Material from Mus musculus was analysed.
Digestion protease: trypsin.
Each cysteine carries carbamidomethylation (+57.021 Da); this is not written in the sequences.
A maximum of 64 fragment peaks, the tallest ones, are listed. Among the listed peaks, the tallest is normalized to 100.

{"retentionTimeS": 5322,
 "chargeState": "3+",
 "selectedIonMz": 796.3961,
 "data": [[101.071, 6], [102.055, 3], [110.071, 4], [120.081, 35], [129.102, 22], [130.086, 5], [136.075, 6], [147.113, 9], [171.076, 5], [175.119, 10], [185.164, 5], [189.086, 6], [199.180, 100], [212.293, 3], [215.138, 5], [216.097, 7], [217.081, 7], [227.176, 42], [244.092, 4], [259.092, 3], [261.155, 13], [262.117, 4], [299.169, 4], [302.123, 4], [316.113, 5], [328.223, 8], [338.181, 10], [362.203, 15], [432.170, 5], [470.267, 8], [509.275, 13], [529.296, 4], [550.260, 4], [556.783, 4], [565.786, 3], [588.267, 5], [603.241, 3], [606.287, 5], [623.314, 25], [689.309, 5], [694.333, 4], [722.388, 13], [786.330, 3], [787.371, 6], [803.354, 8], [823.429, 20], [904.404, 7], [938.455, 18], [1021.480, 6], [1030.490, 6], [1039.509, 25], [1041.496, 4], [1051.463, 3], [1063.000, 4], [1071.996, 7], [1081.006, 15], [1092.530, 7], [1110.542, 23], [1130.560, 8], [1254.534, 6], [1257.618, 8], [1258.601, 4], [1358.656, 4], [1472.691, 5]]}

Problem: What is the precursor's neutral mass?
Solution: 2386.166 Da, calculated as (m/z − 1.00728) × 3.

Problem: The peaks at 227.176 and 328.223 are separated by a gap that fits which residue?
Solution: Delta = 101.047; match: threonine (T) (residue mass 101.048).

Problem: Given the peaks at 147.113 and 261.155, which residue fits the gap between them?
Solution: The difference is 114.042, which corresponds to asparagine (N), residue mass 114.043.

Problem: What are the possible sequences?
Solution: LITSQDEKNTFATDTVNFTNK
How sure: confident
Could also be: none

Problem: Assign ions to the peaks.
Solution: immonium Q 101.071; immonium E 102.055; immonium F 120.081; y1-H2O 129.102; y1-NH3 130.086; y1 147.113; TS-H2O internal 171.076; TS internal 189.086; a2 199.180; IT internal 215.138; SQ internal 216.097; TD internal 217.081; b2 227.176; QD internal 244.092; y2 261.155; NF internal 262.117; b3 328.223; y3 362.203; TSQD internal 432.170; y4 509.275; b10-H2O²⁺ 556.783; b10²⁺ 565.786; y5-NH3 606.287; y5 623.314; y6 722.388; b7 787.371; y7 823.429; y8 938.455; y9-H2O 1021.480; y18²⁺ 1030.490; y9 1039.509; y19-H2O²⁺ 1071.996; y19²⁺ 1081.006; y10-H2O 1092.530; y10 1110.542; b10 1130.560; y11 1257.618; y12 1358.656; y13 1472.691

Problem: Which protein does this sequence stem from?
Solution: Protein phosphatase 1 regulatory subunit 3A (Ppp1r3a, Q99MR9), residues 329 to 349.

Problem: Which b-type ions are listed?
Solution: b2, b3, b7 and b10.